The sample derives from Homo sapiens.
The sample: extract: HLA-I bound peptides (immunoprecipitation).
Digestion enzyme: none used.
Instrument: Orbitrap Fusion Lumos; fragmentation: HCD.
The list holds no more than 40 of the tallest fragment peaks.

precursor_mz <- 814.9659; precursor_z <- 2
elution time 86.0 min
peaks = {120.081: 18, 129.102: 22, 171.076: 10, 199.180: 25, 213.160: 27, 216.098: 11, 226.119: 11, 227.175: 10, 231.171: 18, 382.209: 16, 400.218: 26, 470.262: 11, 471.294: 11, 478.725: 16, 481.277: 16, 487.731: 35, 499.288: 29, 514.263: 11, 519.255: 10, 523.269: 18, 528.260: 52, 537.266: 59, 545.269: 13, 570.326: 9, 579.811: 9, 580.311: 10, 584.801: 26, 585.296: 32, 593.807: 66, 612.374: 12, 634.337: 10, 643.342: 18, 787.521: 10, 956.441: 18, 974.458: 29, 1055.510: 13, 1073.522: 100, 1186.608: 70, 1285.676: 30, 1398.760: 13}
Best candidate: SGASGGKIDNSVLVLIV 90%
Precursor mass error: +1.7 ppm
Intensity explained: 73%
Cleavages seen: 7 of 16
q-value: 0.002
Source protein: Apoptosis-inducing factor 1, mitochondrial (AIFM1, O95831)
Observed mass: 1627.917 Da
Residues whose order the peaks leave open: S1-A3, S4-K7, I8-S11, I16-V17
Annotated peaks:
| m/z | ion |
|---|---|
| 199.180 | int LI-28 |
| 213.160 | y2-18 |
| 216.098 | b3 |
| 227.175 | int LI |
| 231.171 | y2 |
| 478.725 | b11-18^2+ |
| 487.731 | b11^2+ |
| 528.260 | b12-18^2+ |
| 537.266 | b12^2+ |
| 545.269 | b7 |
| 584.801 | b13-18^2+ |
| 585.296 | b13-17^2+ |
| 593.807 | b13^2+ |
| 634.337 | b14-18^2+ |
| 643.342 | b14^2+ |
| 956.441 | b11-18 |
| 974.458 | b11 |
| 1055.510 | b12-18 |
| 1073.522 | b12 |
| 1186.608 | b13 |
| 1285.676 | b14 |
| 1398.760 | b15 |